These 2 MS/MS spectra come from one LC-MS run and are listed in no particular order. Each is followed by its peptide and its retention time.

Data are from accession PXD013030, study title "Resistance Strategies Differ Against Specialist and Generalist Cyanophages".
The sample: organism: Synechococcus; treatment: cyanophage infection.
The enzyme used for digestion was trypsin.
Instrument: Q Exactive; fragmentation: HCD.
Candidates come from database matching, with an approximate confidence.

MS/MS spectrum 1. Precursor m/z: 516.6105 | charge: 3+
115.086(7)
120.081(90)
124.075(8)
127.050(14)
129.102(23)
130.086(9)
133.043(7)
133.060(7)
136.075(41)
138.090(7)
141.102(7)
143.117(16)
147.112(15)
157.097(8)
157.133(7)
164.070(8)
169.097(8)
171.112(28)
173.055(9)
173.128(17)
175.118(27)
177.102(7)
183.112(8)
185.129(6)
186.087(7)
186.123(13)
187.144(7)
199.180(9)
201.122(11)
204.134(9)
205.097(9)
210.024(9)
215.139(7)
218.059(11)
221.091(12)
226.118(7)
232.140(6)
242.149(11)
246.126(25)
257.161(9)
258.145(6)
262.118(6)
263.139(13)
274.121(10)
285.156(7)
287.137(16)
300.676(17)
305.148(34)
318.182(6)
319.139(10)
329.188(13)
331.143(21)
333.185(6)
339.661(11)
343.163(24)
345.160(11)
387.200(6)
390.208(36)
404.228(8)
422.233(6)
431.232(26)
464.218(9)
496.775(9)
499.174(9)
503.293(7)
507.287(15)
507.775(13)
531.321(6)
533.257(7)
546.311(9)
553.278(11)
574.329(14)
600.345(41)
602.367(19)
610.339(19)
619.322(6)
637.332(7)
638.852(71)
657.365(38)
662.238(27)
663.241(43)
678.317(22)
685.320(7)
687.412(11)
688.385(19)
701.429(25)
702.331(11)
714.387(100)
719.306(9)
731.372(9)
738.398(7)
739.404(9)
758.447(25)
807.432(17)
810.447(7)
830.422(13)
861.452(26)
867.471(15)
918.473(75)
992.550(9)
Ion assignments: y1 (147.112), y2 2+ (138.090), y3 (422.233), y5 (637.332), y7 (807.432), y8 (992.550), y8 2+ (496.775), y9 2+ (546.311), y11 2+ (610.339), y12 2+ (638.852), y13 2+ (688.385), b2 (173.055), y1-H2O (129.102), y1-NH3 (130.086), y2-H2O (257.161), y2-NH3 (258.145), y3-H2O (404.228), y5-H2O (619.322), immonium F (120.081)
Possible identities:
#1 GDVGGAVK[Carbamidomethyl]AVQSFQK, strong, 90%
Elution time: 133.4 minutes

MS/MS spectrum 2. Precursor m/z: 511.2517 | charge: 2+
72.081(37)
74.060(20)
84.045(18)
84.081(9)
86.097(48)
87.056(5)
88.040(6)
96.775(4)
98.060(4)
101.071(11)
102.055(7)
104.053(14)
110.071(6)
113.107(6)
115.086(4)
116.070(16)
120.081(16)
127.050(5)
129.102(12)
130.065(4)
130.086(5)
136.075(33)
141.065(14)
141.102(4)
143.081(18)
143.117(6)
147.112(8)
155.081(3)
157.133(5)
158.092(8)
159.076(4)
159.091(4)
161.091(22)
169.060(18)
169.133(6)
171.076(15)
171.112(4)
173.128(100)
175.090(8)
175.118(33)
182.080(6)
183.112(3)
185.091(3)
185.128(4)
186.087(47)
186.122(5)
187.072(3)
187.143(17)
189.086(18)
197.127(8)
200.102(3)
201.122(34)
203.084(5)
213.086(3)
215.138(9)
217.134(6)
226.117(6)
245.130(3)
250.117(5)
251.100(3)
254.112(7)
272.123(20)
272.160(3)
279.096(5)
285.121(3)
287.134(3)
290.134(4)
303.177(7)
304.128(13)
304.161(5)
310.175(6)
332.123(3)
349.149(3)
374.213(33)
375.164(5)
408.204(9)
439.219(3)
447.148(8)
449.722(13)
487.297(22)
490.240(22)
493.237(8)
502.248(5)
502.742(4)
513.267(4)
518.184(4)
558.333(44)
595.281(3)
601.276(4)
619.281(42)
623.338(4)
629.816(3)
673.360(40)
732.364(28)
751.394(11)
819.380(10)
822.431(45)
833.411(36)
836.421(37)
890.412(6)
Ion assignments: y1 (175.118), y2 (303.177), y3 (374.213), y4 (487.297), y5 (558.333), y6 (673.360), y7 (836.421), b2 (186.087), b3 (349.149), b2-NH3 (169.060), b3-NH3 (332.123), b4-NH3 (447.148), b5-NH3 (518.184), a2 (158.092), prec-H2O 2+ (502.248), prec-NH3 2+ (502.742), immonium Q-NH3 (84.045), immonium L/I (86.097), immonium N (87.056), immonium D (88.040), immonium Q (101.071), immonium Y (136.075)
Possible identities:
#1 ANYDAIAQR, strong, 90%
Elution time: 119.0 minutes